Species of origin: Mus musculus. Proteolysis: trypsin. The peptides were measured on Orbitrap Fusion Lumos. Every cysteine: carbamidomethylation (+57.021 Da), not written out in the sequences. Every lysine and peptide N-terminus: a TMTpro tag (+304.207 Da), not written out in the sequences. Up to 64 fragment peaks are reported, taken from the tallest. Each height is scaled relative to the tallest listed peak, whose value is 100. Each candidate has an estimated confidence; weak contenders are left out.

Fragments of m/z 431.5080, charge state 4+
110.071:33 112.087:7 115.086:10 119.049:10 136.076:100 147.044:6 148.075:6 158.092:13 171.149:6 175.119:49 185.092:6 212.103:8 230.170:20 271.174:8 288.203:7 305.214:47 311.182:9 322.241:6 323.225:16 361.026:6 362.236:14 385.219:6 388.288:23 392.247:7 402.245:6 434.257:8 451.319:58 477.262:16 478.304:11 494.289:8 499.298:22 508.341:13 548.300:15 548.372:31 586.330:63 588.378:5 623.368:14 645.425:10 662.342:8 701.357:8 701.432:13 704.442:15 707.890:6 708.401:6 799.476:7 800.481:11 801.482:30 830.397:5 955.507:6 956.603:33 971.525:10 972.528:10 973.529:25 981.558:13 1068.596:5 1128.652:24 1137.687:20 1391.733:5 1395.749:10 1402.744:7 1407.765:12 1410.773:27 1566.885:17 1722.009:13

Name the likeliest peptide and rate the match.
{"RKEDSPNLR": 0.99}

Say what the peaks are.
586.33 (y(5)), 175.12 (y(1)), 305.21 (whole tag), 499.30 (y(4)), 1137.69 (b(4)), 158.09 (y(1)-NH3), 271.17 (y(2)-NH3), 701.36 (y(6)), 112.09 (imm. R-NH3), 288.20 (y(2)), 385.22 (y(3)-NH3), 402.25 (y(3)), 830.40 (y(7))

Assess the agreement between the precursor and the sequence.
The error is -0.3 ppm, given a calculated m/z of 431.5081.

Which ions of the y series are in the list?
y1, y2, y3, y4, y5, y6 and y7.

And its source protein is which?
Glutathione S-transferase omega-1 (Gsto1, O09131), residues 135 to 143.

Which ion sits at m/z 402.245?
The ion at m/z 402.245 is y(3), corresponding to the last 3 residues (NLR), charge 1+.